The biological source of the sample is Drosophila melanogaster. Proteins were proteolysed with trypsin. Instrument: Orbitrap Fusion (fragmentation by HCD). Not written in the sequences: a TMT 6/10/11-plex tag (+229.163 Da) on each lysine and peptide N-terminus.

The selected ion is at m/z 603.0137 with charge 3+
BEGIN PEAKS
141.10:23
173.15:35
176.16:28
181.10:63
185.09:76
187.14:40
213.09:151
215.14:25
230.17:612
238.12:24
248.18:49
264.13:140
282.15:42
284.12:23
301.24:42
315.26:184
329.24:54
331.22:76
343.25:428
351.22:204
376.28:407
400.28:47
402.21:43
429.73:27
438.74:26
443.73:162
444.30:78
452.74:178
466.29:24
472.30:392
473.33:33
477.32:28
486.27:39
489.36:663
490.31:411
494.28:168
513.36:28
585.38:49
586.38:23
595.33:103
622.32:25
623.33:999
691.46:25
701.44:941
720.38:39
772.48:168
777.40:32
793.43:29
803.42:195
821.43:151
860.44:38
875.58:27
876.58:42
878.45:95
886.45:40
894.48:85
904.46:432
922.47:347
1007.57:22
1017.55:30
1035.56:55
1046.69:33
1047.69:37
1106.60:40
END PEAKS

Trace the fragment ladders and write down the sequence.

Neutral precursor mass: 1806.019 Da, from m/z 603.0137 at charge 3+.

Reading the y ions from the C-terminus, with water plus a proton (19.018) as the start:
y1 376.28: +357.26 = K(+229.16)
y2 489.36: +113.08 = L/I
y4 701.44: +212.08 = a gap that could be D + P
y5 772.48: +71.04 = A
Gap between the last y ion and the whole peptide (MH+): 1034.55 = an open gap

b series read N-terminus first; origin at a proton (1.007):
b1 331.22: +330.21 = T with the terminal +229.16
b2 494.28: +163.06 = Y
b3 623.33: +129.05 = E
b4 720.38: +97.05 = P
b5 821.43: +101.05 = T
b6 922.47: +101.04 = T
b7 1035.56: +113.09 = L/I
b8 1106.60: +71.04 = A

Result: TYEPTTLA{212.08}LK, incomplete where a mass is shown. Read L as L or I.

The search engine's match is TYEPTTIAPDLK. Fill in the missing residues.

The gap of 212.08 is PD, calculated 212.080.
Peptide mass: 1806.018 Da (calculated).

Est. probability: 0.99
Labelled peaks:
m/z 376.28: y1 +K
m/z 489.36: y2 +L
m/z 701.44: y4 +PD
m/z 351.22: y4^2
m/z 772.48: y5 +A
m/z 331.22: b1 +T
m/z 494.28: b2 +Y
m/z 623.33: b3 +E
m/z 720.38: b4 +P
m/z 821.43: b5 +T
m/z 922.47: b6 +T
m/z 1035.56: b7 +I
m/z 1106.60: b8 +A
m/z 586.38: y3-H2O
m/z 803.42: b5-H2O
m/z 904.46: b6-H2O
m/z 1017.55: b7-H2O
m/z 466.29: a2
m/z 595.33: a3
m/z 793.43: a5
m/z 894.48: a6
m/z 1007.57: a7
m/z 185.09: int(PD-CO)
m/z 187.14: int(TI-CO)
m/z 213.09: int(PD)
m/z 215.14: int(TI)
m/z 284.12: int(APD)
m/z 230.17: tag ion